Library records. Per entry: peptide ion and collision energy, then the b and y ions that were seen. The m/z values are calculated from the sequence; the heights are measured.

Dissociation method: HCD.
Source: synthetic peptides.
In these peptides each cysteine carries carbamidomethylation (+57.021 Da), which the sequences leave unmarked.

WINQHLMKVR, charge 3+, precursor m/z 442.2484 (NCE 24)
175.119		6 y1
274.187		3 y2
300.171		6 b2
323.707		3 y5²⁺
340.169		1 b5²⁺
392.237		7 y6²⁺
402.282		5 y3
456.266		4 y7²⁺
513.287		100 y8²⁺
533.323		13 y4
569.829		73 y9²⁺
575.813		3 b9²⁺
646.407		7 y5
679.331		1 b5
783.466		6 y6

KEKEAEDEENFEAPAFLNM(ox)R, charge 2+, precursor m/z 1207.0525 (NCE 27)
175.119		10 y1
258.145		3 b2
322.154		6 y2
386.240		15 b3
436.197		20 y3
515.282		15 b4
549.281		17 y4
586.320		20 b5
696.350		14 y5
715.362		30 b6
767.387		4 y6
830.389		50 b7
864.440		100 y7
935.477		48 y8
959.432		18 b8
1046.479		12 b18²⁺
1064.519		22 y9
1078.484		31 y18²⁺
1088.474		20 b9
1143.005		27 y19²⁺
1202.517		15 b10
1211.588		12 y10
1325.631		7 y11
1349.586		7 b11
1478.628		11 b12
1549.665		9 b13

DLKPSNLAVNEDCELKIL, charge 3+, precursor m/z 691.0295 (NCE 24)
132.102		76 y1
229.118		24 b2
245.186		58 y2
357.213		9 b3
373.281		31 y3
384.716		18 b7²⁺
420.235		43 b8²⁺
469.769		16 b9²⁺
486.365		8 y4
591.312		18 b11²⁺
615.408		6 y5
655.341		37 b6
768.425		33 b7
793.362		18 b14²⁺
839.462		52 b8
849.904		20 b15²⁺
913.951		31 b16²⁺
938.531		23 b9
970.493		100 b17²⁺
1019.508		12 y8
1133.551		26 y9
1232.619		7 y10

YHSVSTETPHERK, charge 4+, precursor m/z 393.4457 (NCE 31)
147.113		6 y1
285.161		50 y4²⁺
287.635		6 b5²⁺
301.130		96 b2
303.214		18 y2
333.688		100 y5²⁺
384.212		44 y6²⁺
388.162		56 b3
432.257		28 y3
448.733		23 y7²⁺
487.230		10 b4
499.257		27 y8²⁺
542.773		19 y9²⁺
569.315		32 y4
666.368		100 y5
767.416		21 y6
896.458		5 y7

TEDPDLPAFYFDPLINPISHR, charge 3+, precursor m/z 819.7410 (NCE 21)
175.119		1 y1
231.098		41 b2
312.178		1 y2
346.124		49 b3
362.198		2 y6²⁺
399.210		2 y3
418.741		1 y7²⁺
443.177		1 b4
523.809		7 y9²⁺
558.204		3 b5
581.322		1 y10²⁺
609.347		4 y5
654.857		2 y11²⁺
671.288		31 b6
723.390		6 y6
736.388		4 y12²⁺
768.341		2 b7
809.922		4 y13²⁺
836.474		2 y7
839.378		1 b8
845.441		2 y14²⁺
893.967		100 y15²⁺
949.558		1 y8
950.509		9 y16²⁺
986.447		1 b9
1008.023		7 y17²⁺
1046.611		9 y9
1056.549		76 y18²⁺
1114.063		52 y19²⁺
1161.637		2 y10
1178.584		2 y20²⁺
1308.706		1 y11
1411.605		1 b12
1471.769		1 y12

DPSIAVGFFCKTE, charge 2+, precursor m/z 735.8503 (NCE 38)
148.060		9 y1
213.087		47 b2
249.108		11 y2
300.119		100 b3
377.203		37 y3
413.203		11 b4
484.240		39 b5
537.234		33 y4
583.309		5 b6
586.294		1 y10²⁺
684.302		12 y5
787.398		2 b8
831.371		3 y6
888.392		12 y7
987.460		7 y8
1058.498		8 y9
1171.582		1 y10
1258.614		1 y11

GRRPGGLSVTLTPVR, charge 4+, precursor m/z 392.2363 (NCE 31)
175.119		36 y1
186.124		18 y3²⁺
214.130		1 b2
232.142		1 b7³⁺
236.648		4 y4²⁺
274.187		12 y2
291.167		2 b6²⁺
327.858		2 b10³⁺
347.709		6 b7²⁺
370.231		2 b3
371.240		100 y3
391.225		56 b8²⁺
399.235		7 b12³⁺
436.764		1 y8²⁺
440.759		35 b9²⁺
472.288		40 y4
491.283		76 b10²⁺
547.825		27 b11²⁺
550.327		2 y11²⁺
585.372		15 y5
598.349		2 b12²⁺
598.854		2 y12²⁺
686.420		4 y6

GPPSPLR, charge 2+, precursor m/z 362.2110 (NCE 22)
155.081		29 b2
175.119		1 y1
252.134		2 b3
285.174		5 y5²⁺
333.700		4 y6²⁺
385.256		5 y3
472.288		7 y4
569.341		100 y5

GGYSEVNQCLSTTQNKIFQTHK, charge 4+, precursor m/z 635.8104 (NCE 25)
115.050		4 b2
147.113		14 y1
278.114		11 b3
365.146		6 b4
494.188		9 b5
569.294		5 y14³⁺
572.317		7 y9²⁺
593.257		10 b6
622.841		12 y10²⁺
649.995		18 y16³⁺
660.346		9 y5
673.365		22 y11²⁺
683.018		14 y17³⁺
716.881		100 y12²⁺
726.032		7 y18³⁺
755.043		15 y19³⁺
773.423		46 y13²⁺
773.430		46 y6
853.438		34 y14²⁺
917.467		36 y15²⁺
974.489		11 y16²⁺

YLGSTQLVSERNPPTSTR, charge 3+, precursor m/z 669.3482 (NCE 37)
175.119		12 y1
277.155		10 b2
334.176		2 b3
464.752		7 y8²⁺
561.299		2 y5
572.789		7 y10²⁺
622.323		10 y11²⁺
658.352		14 y6
678.865		12 y12²⁺
742.894		10 y13²⁺
772.395		7 y7
793.418		14 y14²⁺
836.934		8 y15²⁺
865.445		100 y16²⁺
865.939		89 b16²⁺
921.987		16 y17²⁺

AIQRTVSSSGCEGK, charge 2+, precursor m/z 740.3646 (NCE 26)
147.113		41 y1
204.134		99 y2
333.177		21 y3
550.229		22 y5
637.261		20 y6
648.304		13 y12²⁺
669.404		41 b6
724.293		34 y7
756.436		17 b7
811.325		55 y8
843.468		14 b8
930.500		22 b9
1147.552		20 b11
1276.595		100 b12
1333.616		43 b13

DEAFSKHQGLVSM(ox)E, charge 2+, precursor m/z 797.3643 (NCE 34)
148.060		9 y1
245.077		100 b2
295.096		43 y2
316.114		65 b3
382.128		44 y3
458.713		1 y8²⁺
463.182		9 b4
472.217		3 b8²⁺
481.196		5 y4
500.728		9 b9²⁺
522.761		1 y9²⁺
550.214		3 b5
557.270		8 b10²⁺
594.280		1 y5
606.804		4 b11²⁺
639.811		2 y11²⁺
650.320		4 b12²⁺
675.330		3 y12²⁺
723.838		1 b13²⁺
739.851		1 y13²⁺
779.360		2 y7
815.368		1 b7
916.419		3 y8
943.427		5 b8
1000.448		3 b9
1044.514		2 y9
1113.532		8 b10
1131.546		3 y10
1212.601		4 b11

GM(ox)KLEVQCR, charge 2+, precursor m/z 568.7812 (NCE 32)
175.119		37 y1
205.064		14 b2
333.159		8 b3
335.150		8 y2
446.243		19 b4
463.208		25 y3
466.753		44 y7²⁺
540.270		10 y8²⁺
562.277		47 y4
575.286		6 b5
691.319		100 y5
804.403		93 y6
932.498		44 y7